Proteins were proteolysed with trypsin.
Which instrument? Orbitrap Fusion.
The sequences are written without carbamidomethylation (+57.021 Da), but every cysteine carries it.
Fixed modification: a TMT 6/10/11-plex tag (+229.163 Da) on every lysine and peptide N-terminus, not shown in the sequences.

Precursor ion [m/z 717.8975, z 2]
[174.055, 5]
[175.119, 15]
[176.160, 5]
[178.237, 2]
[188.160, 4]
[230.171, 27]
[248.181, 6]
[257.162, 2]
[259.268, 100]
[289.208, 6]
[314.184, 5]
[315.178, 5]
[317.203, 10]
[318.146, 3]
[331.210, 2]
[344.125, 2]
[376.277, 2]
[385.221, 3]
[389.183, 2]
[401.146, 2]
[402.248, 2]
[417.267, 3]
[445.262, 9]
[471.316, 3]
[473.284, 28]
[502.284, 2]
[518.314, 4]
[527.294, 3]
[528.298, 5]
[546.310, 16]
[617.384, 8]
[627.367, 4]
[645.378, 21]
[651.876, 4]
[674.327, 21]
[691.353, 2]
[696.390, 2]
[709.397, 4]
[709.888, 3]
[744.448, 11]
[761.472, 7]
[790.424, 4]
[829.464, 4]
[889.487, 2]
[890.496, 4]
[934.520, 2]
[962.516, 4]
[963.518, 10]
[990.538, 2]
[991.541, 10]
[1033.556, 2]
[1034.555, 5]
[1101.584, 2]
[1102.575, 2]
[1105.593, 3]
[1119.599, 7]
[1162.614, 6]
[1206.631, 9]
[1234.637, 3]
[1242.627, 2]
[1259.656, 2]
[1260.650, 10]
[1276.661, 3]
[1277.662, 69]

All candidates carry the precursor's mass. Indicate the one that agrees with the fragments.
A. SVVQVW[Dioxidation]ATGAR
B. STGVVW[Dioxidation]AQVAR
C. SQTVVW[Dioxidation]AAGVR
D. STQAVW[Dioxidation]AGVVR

C. Looking at matched b and y ions, we get 2 for A, 4 for B, 15 for C and 4 for D.

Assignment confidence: highly likely
Ions assigned: y1 at 175.119 | whole tag at 230.171 | y2-NH3 at 257.162 | a1 at 289.208 | y3-NH3 at 314.184 | b1 at 317.203 | y3 at 331.210 | y4-NH3 at 385.221 | int VW[Dioxidation]A at 389.183 | y4 at 402.248 | a2 at 417.267 | b2 at 445.262 | y5 at 473.284 | a3 at 518.314 | b3-H2O at 528.298 | b3 at 546.310 | a4 at 617.384 | b4-H2O at 627.367 | b4 at 645.378 | y6-NH3 at 674.327 | y6 at 691.353 | b5 at 744.448 | y7 at 790.424 | y8 at 889.487 | a6 at 934.520 | b6 at 962.516 | y9 at 990.538 | b7 at 1033.556